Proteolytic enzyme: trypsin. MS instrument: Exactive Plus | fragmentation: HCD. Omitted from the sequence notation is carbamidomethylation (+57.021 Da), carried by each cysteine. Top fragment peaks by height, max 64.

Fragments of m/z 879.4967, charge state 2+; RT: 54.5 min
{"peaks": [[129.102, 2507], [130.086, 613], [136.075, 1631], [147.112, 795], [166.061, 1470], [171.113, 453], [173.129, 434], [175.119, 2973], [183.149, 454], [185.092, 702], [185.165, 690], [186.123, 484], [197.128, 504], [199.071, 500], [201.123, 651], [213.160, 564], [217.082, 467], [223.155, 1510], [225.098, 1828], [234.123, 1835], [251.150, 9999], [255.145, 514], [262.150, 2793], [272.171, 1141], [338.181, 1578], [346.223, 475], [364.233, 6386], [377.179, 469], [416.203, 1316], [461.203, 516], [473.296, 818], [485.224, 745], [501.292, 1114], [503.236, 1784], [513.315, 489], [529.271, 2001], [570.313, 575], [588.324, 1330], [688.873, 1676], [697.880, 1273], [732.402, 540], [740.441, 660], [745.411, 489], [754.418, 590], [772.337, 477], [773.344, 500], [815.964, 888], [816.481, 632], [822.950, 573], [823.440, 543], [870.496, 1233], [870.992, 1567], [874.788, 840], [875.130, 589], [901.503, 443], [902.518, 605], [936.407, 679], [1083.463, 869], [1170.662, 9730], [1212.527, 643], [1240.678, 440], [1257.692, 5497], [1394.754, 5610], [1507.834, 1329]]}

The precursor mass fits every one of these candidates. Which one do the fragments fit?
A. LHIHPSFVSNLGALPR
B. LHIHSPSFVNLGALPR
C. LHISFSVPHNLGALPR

Best fit: B
Matches (b and y ions) = 13 for A, 15 for B and 11 for C.

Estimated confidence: high, 99%
Fragment matches:
175.119: y1
272.171: y2
513.315: y5
740.441: y7
1170.662: y11
1257.692: y12
1394.754: y13
697.880: y13^2
1507.834: y14
754.418: y14^2
822.950: y15^2
251.150: b2
364.233: b3
501.292: b4
588.324: b5
255.145: y2-NH3
688.873: y13-H2O^2
745.411: y14-H2O^2
346.223: b3-H2O
570.313: b5-H2O
223.155: a2
473.296: a4
171.113: internal-LG
185.092: internal-SP
225.098: internal-HS
338.181: internal-IHS